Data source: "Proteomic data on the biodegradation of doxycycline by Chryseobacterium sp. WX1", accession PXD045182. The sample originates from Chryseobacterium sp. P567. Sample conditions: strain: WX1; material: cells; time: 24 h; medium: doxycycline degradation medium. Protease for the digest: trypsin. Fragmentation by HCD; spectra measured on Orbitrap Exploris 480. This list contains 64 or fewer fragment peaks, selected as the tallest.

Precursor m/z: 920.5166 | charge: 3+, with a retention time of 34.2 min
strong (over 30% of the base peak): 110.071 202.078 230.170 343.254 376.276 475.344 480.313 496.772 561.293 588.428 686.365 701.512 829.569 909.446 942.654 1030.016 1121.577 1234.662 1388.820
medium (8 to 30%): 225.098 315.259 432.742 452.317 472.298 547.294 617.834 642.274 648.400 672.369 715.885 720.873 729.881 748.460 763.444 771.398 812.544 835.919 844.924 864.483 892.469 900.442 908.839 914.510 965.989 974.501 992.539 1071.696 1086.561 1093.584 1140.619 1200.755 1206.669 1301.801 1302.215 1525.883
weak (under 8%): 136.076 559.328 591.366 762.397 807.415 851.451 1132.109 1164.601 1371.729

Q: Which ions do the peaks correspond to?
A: 376.276 is y1 +K(+229.16) | 475.344 is y2 +V | 588.428 is y3 +L | 701.512 is y4 +L | 829.569 is y5 +Q | 942.654 is y6 +L | 1071.696 is y7 +E | 1388.820 is y10 +STE | 1525.883 is y11 +H | 763.444 is y11^2 | 1140.619 is y18^2 | 343.254 is b1 +(+229.16)-I | 480.313 is b2 +H | 648.400 is b4 +PA | 864.483 is b6 +SE | 432.742 is b6^2 | 992.539 is b7 +Q | 496.772 is b7^2 | 1121.577 is b8 +E | 561.293 is b8^2 | 1234.662 is b9 +I | 617.834 is b9^2 | 1371.729 is b10 +H | 686.365 is b10^2 | 729.881 is b11^2 +S | 844.924 is b13^2 +TE | 909.446 is b14^2 +E | 965.989 is b15^2 +L | 1030.016 is b16^2 +Q | 1086.561 is b17^2 +L | 812.544 is y5-NH3 | 1132.109 is y18-NH3^2 | 720.873 is b11-H2O^2 | 771.398 is b12-H2O^2 | 835.919 is b13-H2O^2 | 900.442 is b14-H2O^2 | 315.259 is a1 | 452.317 is a2 | 1093.584 is a8 | 1206.669 is a9 | 914.510 is parent-H2O^3 | 225.098 is HS internal | 642.274 is PASEQE internal | 110.071 is immonium H | 230.170 is intact tag

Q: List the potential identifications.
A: (+229.16)-IHPASEQEIHSTEELQLLVK(+229.16)
Probability: 99%

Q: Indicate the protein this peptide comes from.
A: HlyC/CorC family transporter (EG352_04300, A0A5R9PTA0, Chryseobacterium indologenes), residues 173 to 192; number of other genes with the same peptide: 2.

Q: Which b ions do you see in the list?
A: b1, b2, b4, b6, b7, b8, b9, b10, b11, b13, b14, b15, b16 and b17.

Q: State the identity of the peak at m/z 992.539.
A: Peak m/z 992.539 -> b7: the first 7 residues (IHPASEQ), charge 1+.